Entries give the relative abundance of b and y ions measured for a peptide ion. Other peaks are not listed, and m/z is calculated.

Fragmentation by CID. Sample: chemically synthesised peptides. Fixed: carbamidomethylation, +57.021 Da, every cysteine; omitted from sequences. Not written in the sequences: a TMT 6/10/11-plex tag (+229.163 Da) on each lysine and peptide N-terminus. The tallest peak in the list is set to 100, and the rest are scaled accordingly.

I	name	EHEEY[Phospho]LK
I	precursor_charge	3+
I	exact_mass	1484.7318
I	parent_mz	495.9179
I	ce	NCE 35
# mass/charge;norm. int.;Ion
376.2757;100;y1
377.6821;83;b4²⁺
732.3895;46;y3
359.2128;41;b1
313.1608;35;b3²⁺
625.3143;23;b3
499.1969;15;b5²⁺
248.6395;13;b2²⁺
431.2197;12;y4²⁺
555.7390;8;b6²⁺
754.3569;7;b4
366.6984;6;y3²⁺
564.2704;3;y6²⁺
861.4321;2;y4
$$$$

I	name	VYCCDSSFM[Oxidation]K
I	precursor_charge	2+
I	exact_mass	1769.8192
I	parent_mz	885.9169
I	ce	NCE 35
# mass/charge;norm. int.;Ion
927.3902;100;b5
844.4436;74;y5
1442.5952;27;y9
329.2386;21;b1
376.2757;15;y1
492.3019;15;b2
1279.5319;14;y8
652.3326;10;b3
1248.5227;10;b8
1119.5012;8;y7
1395.5581;8;b9
1101.4542;7;b7
523.3112;6;y2
757.4116;6;y4
812.3632;6;b4
1014.4222;6;b6
670.3796;5;y3
959.4705;5;y6
721.8012;3;y9²⁺
$$$$

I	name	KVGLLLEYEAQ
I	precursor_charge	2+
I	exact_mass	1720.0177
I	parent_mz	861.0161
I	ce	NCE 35
# mass/charge;norm. int.;Ion
787.9816;100;b10²⁺
752.3461;94;y6
606.4100;43;b7²⁺
687.9417;30;b8²⁺
485.3467;8;b5²⁺
541.8887;7;b6²⁺
1211.8127;7;b7
969.6861;6;b5
1082.7701;5;b6
587.4281;4;b1
743.5180;4;b3
686.4965;3;b2
1374.8761;2;b8
$$$$

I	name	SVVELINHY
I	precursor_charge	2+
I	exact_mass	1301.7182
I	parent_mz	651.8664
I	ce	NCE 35
# mass/charge;norm. int.;Ion
561.3295;100;b8²⁺
984.5927;86;b7
870.5498;60;b6
757.4657;42;b5
644.3817;31;b4
319.1401;22;y2
433.1830;17;y3
416.2707;15;b2
887.4622;14;y7
515.3391;8;b3
546.2671;6;y4
659.3511;6;y5
986.5306;4;y8
317.2022;2;b1
788.3937;2;y6
$$$$

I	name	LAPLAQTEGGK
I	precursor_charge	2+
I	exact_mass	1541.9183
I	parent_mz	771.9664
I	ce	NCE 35
# mass/charge;norm. int.;Ion
1129.6415;100;y9
414.2914;42;b2
1200.6786;32;y10
343.2543;28;b1
490.3187;26;y3
720.4089;20;y5
919.5046;18;y7
1053.6141;14;b8
624.4282;13;b4
695.4653;13;b5
848.4675;11;y6
619.3613;10;y4
823.5239;10;b6
600.8429;9;y10²⁺
565.3243;6;y9²⁺
924.5716;5;b7
433.2972;4;y2
1032.5887;4;y8
376.2757;3;y1
511.3441;3;b3
1110.6356;3;b9
1167.6571;3;b10
$$$$

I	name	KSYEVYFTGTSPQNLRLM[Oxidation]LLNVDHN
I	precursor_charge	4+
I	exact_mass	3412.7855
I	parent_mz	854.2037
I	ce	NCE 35
# mass/charge;norm. int.;Ion
614.8525;100;b6²⁺
688.3867;81;b7²⁺
533.3209;70;b5²⁺
738.9106;63;b8²⁺
483.7867;52;b4²⁺
977.5332;48;b21³⁺
767.4213;37;b9²⁺
939.5189;37;b20³⁺
1048.8983;37;b23³⁺
861.4612;33;b11²⁺
817.9451;30;b10²⁺
901.8242;30;b19³⁺
1020.0206;30;y18²⁺
484.2150;26;y4
777.4230;26;b16³⁺
816.7495;26;y21³⁺
864.1295;26;b18³⁺
969.4967;26;y17²⁺
1010.5560;26;b22³⁺
1065.6345;26;b5
1093.5548;26;y19²⁺
971.4615;22;y8
729.3723;19;y19³⁺
824.4261;19;y7
674.4601;15;b2
798.4197;15;y13²⁺
966.5660;15;b4
1087.5803;15;b15²⁺
1094.5846;15;b24³⁺
598.2579;11;y5
890.4622;11;y15²⁺
940.9860;11;y16²⁺
974.0168;11;b13²⁺
1031.0383;11;b14²⁺
1084.5455;11;y9
1165.6309;11;b16²⁺
1175.0864;11;y20²⁺
1224.6206;11;y21²⁺
1228.6978;11;b6
270.1197;7;y2
385.1466;7;y3
419.2654;7;b3²⁺
587.4281;7;b1
680.3495;7;y18³⁺
711.3420;7;y6
734.3904;7;y12²⁺
1222.1730;7;b17²⁺
1295.6907;7;b18²⁺
1352.2327;7;b19²⁺
1375.7662;7;b7
783.7267;4;y20³⁺
837.5234;4;b3
1408.7747;4;b20²⁺
1476.8138;4;b8
$$$$

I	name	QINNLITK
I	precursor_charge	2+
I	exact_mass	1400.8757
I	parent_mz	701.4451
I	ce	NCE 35
# mass/charge;norm. int.;Ion
477.3234;100;y2
1044.6615;82;y7
358.2288;80;b1
931.5774;72;y6
925.5668;61;b6
590.4075;59;y3
812.4828;59;b5
471.3128;50;b2
376.2757;41;y1
1026.6145;34;b7
585.3558;31;b3
817.5345;25;y5
522.8344;1;y7²⁺
$$$$